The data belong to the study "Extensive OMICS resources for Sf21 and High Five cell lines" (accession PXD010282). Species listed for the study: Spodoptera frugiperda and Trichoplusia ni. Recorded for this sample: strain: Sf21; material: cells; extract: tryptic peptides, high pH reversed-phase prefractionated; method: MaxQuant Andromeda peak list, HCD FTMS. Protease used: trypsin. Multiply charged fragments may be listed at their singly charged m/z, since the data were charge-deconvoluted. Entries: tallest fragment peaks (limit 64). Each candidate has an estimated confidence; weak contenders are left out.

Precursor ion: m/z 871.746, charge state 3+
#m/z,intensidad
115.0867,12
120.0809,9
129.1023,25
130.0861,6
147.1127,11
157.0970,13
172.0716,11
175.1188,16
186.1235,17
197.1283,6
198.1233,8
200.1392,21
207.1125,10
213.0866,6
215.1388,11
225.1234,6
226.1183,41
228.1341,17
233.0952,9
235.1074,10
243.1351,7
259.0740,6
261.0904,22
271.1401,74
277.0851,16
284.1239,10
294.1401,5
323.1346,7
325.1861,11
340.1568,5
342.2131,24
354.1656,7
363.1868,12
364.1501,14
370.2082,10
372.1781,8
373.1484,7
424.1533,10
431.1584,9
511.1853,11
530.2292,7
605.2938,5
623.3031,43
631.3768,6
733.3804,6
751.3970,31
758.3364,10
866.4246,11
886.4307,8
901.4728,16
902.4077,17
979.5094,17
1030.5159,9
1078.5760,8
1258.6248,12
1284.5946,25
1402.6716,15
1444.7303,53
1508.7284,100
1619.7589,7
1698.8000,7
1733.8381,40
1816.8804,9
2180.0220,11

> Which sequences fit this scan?
VGNVSFEM[Oxidation]PQPGEM[Oxidation]VIDKPYSEK 0.99

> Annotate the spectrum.
120.0809 Imm-F, 129.1023 a2, 130.0861 y1-NH3, 147.1127 y1, 157.0970 b2, 172.0716 int(GN), 198.1233 int(PQ-CO), 207.1125 int(SF-CO), 226.1183 int(PQ), 235.1074 int(SF), 259.0740 int(EM[Oxidation]-H2O), 271.1401 b3, 277.0851 int(EM[Oxidation]), 284.1239 int(PGE), 342.2131 a4, 363.1868 y3, 364.1501 int(SFE), 370.2082 b4, 424.1533 int(FEM[Oxidation]), 431.1584 int(PGEM[Oxidation]), 511.1853 int(SFEM[Oxidation]), 530.2292 int(PGEM[Oxidation]V), 605.2938 y5-H2O, 623.3031 y5, 733.3804 y6-H2O, 751.3970 y6, 866.4246 y7, 979.5094 y8, 1078.5760 y9, 1444.7303 y13-CH4SO, 1508.7284 y13, 1619.7589 y14-NH3, 1733.8381 y15, 1816.8804 y16-CH4SO, 2180.0220 y19-CH4SO

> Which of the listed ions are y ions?
y1, y3, y5, y6, y7, y8, y9, y13 and y15.

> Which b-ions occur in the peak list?
b2, b3 and b4.